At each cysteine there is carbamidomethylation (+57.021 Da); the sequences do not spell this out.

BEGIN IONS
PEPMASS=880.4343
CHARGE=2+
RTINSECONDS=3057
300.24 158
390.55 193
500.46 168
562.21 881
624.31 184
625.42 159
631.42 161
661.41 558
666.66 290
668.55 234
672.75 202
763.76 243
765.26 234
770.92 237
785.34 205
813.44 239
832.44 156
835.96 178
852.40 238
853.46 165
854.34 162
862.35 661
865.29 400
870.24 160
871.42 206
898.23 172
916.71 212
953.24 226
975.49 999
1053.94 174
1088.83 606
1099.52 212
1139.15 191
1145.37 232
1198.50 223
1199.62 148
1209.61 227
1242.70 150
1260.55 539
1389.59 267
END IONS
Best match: AWIEN(deam)GITNVVGDNTR - near certain
PTMs: deamidation on N5; Molecular formula: C75H118N22O27; Monoisotopic mass: 1758.8537 Da; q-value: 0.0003; Observed mass: 1758.854 Da
Assigned peaks:
562.21 → y5
661.41 → y6
975.49 → y9
1088.83 → y10
1145.37 → y11
1260.55 → y12
1389.59 → y13
500.46 → b4
785.34 → b7
1099.52 → b10
1198.50 → b11
871.42 → p-H2O++
1199.62 → b11 13C

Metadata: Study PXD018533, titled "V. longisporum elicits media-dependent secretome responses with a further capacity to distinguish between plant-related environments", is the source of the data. The sample under study is from Verticillium longisporum. The sample: strain: Vl43; material: culture supernatant (exoproteome); medium: simulated xylem medium; time: 4 days in test medium after 4 days pre-culture. The proteins underwent trypsin digestion. Which instrument and fragmentation? LTQ Orbitrap Velos and CID. Fragments were measured at unit resolution, so match them within 0.5 m/z.